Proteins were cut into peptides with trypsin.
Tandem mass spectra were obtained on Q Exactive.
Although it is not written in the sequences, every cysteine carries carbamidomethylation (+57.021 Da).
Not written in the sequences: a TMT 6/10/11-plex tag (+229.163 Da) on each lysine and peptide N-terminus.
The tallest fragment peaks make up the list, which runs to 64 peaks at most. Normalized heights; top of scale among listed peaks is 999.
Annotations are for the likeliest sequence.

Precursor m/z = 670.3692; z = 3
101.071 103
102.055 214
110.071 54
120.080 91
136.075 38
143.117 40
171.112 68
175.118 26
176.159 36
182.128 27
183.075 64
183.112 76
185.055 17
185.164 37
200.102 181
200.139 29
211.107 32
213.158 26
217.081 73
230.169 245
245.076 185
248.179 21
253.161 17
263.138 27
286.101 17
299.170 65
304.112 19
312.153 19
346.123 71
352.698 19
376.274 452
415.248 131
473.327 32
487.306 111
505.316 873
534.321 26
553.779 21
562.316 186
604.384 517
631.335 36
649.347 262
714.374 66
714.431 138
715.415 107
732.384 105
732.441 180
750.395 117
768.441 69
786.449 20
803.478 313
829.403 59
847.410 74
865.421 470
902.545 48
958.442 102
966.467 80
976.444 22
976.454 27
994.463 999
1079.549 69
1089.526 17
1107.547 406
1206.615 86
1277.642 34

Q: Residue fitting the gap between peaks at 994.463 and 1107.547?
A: A difference of 113.084 is observed; it matches leucine or isoleucine (L/I), residue mass 113.084.

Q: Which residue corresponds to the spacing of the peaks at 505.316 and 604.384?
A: Difference 99.068, in line with valine (V) (residue mass 99.068).

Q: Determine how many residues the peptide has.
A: 14 residues.

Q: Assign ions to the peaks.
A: y1 (376.274), y2 (505.316), y2^2+ (253.161), y3 (604.384), y4 (732.441), y5 (803.478), y6 (902.545), b2 (415.248), b3 (562.316), b4 (649.347), b5 (750.395), b6 (865.421), b7 (994.463), b8 (1107.547), b9 (1206.615), b10 (1277.642), y2-H2O (487.306), y4-H2O (714.431), y4-NH3 (715.415), y5-NH3 (786.449), b4-H2O (631.335), b5-H2O (732.384), b6-H2O (847.410), b7-H2O (976.454), b8-H2O (1089.526), a3 (534.321), a7 (966.467), a8 (1079.549), VA-CO internal (143.117), VA internal (171.112), LV-CO internal (185.164), AQ internal (200.102), LV internal (213.158), TD internal (217.081), DE internal (245.076), STD-H2O internal (286.101), VAQ internal (299.170), STD internal (304.112), TDE internal (346.123), imm. Q (101.071), imm. E (102.055), imm. F (120.080), tag ion (230.169)

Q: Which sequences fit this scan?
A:
1. GQFSTDELVAQVEK - 99%

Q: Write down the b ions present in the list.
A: b2, b3, b4, b5, b6, b7, b8, b9 and b10.